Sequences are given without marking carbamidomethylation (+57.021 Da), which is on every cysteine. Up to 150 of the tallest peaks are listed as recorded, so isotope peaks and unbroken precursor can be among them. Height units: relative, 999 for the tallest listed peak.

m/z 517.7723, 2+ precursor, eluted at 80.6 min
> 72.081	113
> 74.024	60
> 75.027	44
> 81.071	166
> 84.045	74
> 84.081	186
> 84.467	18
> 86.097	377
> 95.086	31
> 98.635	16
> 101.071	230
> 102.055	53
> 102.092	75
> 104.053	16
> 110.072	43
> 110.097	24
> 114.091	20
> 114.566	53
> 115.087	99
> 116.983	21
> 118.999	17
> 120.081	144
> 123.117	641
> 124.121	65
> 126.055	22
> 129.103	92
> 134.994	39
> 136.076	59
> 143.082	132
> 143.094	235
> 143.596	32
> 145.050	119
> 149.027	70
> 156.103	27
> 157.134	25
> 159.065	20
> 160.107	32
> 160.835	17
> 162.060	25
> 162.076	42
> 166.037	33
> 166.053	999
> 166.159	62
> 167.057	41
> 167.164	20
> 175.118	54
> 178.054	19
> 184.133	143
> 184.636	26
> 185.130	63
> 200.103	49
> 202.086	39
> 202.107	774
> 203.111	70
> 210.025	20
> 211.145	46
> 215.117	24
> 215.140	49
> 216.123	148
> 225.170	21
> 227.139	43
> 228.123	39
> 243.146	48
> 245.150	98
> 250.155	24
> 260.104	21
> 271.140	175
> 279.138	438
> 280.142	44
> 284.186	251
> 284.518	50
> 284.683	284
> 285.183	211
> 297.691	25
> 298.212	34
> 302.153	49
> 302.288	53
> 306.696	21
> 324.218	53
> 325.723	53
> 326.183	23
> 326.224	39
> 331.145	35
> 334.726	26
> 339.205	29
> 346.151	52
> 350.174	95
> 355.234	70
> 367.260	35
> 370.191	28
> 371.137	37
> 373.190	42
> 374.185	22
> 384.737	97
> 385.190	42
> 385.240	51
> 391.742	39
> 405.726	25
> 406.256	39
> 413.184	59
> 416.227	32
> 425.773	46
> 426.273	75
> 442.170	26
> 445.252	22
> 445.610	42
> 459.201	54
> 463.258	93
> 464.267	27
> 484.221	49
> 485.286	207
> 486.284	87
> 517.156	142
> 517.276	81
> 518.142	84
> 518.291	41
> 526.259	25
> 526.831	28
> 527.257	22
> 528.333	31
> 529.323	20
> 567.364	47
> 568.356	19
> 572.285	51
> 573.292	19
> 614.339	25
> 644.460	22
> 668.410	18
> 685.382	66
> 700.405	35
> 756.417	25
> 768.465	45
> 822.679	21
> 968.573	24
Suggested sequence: AAQMGILALM[Oxidation]
Conf.: 99%
Molecular formula: C44H79N11O13S2 | Calculated monoisotopic mass: 1033.5300 Da | Precursor error: +0.0 ppm | Neutral mass: 1033.530 Da | Order not fixed by the main ion series: M4-G5
Fragment annotation: 166.05 [y1]; 279.14 [y2]; 86.10 [imm(L/I)]; 101.07 [imm(Q)]; 271.14 [b3]; 143.08 [b2]; 115.09 [a2]; 350.17 [y3]; 463.26 [y4]; 84.05 [imm(Q-NH3)]; 355.23 [int GILA]; 459.20 [b5]; 102.06 [y1-CH4SO]; 572.29 [b6]; 302.15 [int MGI]; 215.14 [y2-CH4SO]; 243.15 [a3]; 280.14 [y2 iso1]; 167.06 [y1 iso1]; 700.41 [y7-CH4SO]; 331.15 [int AQM]; 298.21 [int ILA]; 573.29 [b6 iso1]; 104.05 [imm(M)]

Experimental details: This one is from Ectocarpus siliculosus. Recorded for this sample: strain: Ec32; material: histones from isolated nuclei; extract: acid-extracted histones, SDS-PAGE gel band, protease digest. Enzyme: trypsin. MS/MS on Q Exactive HF-X, fragmentation by HCD.